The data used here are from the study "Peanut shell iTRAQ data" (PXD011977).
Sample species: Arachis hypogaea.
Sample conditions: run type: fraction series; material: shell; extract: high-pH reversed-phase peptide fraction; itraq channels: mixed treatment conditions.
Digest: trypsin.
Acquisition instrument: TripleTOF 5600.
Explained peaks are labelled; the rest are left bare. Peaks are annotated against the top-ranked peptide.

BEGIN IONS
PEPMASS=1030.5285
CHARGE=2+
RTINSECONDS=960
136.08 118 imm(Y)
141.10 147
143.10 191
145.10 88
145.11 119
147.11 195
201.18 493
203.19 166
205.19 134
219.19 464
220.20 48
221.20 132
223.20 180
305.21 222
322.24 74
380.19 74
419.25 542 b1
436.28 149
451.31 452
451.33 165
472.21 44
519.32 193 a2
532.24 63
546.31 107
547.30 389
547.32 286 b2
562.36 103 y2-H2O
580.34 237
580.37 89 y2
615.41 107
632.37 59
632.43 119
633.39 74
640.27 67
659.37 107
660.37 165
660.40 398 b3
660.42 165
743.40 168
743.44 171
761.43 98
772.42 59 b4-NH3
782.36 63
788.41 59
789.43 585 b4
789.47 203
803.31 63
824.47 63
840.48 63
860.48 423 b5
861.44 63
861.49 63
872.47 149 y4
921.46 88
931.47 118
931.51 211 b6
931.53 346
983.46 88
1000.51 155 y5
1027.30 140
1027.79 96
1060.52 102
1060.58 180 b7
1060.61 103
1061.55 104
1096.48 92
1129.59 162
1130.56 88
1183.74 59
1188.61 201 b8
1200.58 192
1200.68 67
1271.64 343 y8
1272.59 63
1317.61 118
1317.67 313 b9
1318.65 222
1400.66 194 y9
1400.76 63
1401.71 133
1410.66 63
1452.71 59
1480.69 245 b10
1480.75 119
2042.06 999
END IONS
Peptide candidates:
#1 [+304.2054]-NQIEAAEQEYEK[+304.2054]: 99%
Chemical formula: C75[13C]14H142N22[15N]2O31 | Monoisotopic mass: 2059.0683 Da | Precursor error: -12.6 ppm | Intensity explained: 32% | Bond coverage: 10 of 11 | Precursor neutral mass: 2059.042 Da | Order taken from the database: E11-K12